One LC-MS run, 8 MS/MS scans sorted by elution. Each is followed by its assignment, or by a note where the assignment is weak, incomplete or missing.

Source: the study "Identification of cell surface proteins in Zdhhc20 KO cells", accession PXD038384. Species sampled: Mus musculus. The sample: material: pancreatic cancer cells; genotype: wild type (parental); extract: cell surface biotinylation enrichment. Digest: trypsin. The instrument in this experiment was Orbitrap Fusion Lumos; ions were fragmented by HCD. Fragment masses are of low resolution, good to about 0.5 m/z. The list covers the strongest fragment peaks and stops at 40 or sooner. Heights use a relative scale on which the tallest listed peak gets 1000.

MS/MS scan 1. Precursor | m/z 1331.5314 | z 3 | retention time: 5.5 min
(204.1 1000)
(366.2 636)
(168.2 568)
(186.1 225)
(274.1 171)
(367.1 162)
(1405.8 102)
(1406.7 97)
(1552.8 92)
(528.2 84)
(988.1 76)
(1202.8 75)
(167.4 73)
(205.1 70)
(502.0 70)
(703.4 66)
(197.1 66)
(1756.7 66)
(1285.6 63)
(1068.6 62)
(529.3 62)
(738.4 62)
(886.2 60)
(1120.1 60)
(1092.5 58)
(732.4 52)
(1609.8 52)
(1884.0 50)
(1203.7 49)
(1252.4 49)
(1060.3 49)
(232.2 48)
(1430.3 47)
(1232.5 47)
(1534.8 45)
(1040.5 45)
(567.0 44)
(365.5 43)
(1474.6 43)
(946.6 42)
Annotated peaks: -
Putative peptide: no peptide assigned

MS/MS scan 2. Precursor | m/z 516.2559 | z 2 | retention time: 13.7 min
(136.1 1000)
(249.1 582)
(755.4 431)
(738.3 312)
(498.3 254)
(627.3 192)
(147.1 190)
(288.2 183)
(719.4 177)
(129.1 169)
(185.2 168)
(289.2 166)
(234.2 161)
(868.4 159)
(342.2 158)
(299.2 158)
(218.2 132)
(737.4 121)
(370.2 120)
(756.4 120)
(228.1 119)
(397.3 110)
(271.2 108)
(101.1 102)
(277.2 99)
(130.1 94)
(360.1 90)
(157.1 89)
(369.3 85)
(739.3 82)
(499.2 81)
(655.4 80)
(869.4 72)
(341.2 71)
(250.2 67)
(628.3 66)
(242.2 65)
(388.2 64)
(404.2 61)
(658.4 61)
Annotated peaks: 129.1 y1-H2O+ | 147.1 y1+ | 234.2 y2+ | 249.1 a2+ | 277.2 b2+ | 388.2 b3-NH3+ | 397.3 y3+ | 498.3 y4+ | 499.2 y4+ iso1 | 627.3 y5+ | 628.3 y5+ iso1 | 737.4 y6-H2O+ | 738.3 y6-NH3+ | 739.3 y6-NH3+ iso1 | 755.4 y6+ | 756.4 y6+ iso1 | 868.4 y7+ | 869.4 y7+ iso1
Putative peptide: YLQETYSK
Conf.: firm

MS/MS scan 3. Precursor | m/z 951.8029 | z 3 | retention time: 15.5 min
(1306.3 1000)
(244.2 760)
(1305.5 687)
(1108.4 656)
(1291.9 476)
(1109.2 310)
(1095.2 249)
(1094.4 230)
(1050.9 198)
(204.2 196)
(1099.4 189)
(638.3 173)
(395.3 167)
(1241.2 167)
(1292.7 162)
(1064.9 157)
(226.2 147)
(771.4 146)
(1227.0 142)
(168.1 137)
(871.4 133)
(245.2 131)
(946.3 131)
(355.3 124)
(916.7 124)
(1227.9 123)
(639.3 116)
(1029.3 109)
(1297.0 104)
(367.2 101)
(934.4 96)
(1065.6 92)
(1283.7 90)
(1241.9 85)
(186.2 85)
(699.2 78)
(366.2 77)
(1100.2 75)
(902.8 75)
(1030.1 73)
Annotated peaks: -
Putative peptide: unassigned

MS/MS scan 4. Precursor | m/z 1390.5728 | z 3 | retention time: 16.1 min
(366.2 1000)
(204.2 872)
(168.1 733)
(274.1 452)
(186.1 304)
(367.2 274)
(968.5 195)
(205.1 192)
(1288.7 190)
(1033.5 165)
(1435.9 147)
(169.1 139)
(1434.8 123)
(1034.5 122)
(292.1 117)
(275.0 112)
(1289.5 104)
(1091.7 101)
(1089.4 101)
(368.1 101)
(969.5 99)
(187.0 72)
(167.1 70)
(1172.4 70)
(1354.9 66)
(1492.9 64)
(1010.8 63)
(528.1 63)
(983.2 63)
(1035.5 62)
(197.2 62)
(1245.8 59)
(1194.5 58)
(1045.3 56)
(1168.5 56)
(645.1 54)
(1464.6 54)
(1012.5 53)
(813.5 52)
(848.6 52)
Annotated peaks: -
Putative peptide: unassigned

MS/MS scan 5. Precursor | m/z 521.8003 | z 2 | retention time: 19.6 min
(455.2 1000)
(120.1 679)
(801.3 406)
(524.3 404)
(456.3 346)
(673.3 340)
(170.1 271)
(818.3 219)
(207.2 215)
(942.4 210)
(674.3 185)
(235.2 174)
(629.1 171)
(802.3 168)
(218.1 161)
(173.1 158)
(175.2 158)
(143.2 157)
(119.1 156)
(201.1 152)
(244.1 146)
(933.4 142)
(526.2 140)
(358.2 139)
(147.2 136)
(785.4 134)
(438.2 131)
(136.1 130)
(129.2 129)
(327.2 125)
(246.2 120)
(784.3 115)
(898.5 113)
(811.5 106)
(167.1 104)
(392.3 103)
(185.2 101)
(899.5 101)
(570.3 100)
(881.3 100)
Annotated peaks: -
Putative peptide: unidentified

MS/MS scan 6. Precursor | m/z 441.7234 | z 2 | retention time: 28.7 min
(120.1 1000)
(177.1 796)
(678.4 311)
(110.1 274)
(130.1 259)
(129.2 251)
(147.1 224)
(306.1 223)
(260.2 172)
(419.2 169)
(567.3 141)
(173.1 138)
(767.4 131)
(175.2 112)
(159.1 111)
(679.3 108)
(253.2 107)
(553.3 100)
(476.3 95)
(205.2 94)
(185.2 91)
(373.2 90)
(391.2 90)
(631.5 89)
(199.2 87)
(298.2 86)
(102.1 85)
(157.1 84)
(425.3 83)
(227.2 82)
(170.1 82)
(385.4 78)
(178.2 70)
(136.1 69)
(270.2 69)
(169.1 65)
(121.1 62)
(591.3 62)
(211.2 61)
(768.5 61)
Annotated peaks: 120.1 immonium F | 129.2 y1-H2O+ | 130.1 y1-NH3+ | 147.1 y1+ | 177.1 a2+ | 205.2 b2+ | 260.2 y2+ | 373.2 y3+ | 476.3 y4+ | 591.3 y5+ | 678.4 y6+ | 679.3 y6+ iso1
Putative peptide: GFSDCLLK
Conf.: good

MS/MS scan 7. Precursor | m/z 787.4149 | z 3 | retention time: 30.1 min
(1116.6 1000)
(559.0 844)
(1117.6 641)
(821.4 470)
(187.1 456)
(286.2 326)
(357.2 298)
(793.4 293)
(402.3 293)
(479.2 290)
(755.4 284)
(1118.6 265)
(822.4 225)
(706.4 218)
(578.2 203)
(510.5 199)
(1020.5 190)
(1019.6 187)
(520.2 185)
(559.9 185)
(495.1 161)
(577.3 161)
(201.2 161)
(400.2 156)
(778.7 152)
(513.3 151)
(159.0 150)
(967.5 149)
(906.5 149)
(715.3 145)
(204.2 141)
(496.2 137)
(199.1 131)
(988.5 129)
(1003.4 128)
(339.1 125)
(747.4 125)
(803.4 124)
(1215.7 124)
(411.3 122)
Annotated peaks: 159.0 a2+ | 187.1 b2+ | 286.2 b3+ | 339.1 b4-H2O+ | 357.2 b4+ | 402.3 y3+ | 510.5 y9++ | 520.2 b5+ | 559.0 y10++ | 778.7 y14++ | 1019.6 y9+ | 1116.6 y10+ | 1117.6 y10+ iso1 | 1215.7 y11+
Putative peptide: GEVAYIDGQVLVPPGYGQDVRK
Conf.: good

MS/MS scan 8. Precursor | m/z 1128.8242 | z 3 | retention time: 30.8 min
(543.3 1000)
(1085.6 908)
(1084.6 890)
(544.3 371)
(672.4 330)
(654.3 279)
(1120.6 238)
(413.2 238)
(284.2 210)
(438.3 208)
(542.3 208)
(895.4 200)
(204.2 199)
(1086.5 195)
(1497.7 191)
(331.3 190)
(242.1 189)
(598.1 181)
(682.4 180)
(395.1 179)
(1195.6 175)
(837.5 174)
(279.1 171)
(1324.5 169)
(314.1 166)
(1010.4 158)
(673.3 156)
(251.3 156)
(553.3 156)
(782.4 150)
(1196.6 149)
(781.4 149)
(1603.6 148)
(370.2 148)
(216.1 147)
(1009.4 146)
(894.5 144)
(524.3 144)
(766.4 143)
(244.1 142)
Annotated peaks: -
Putative peptide: unknown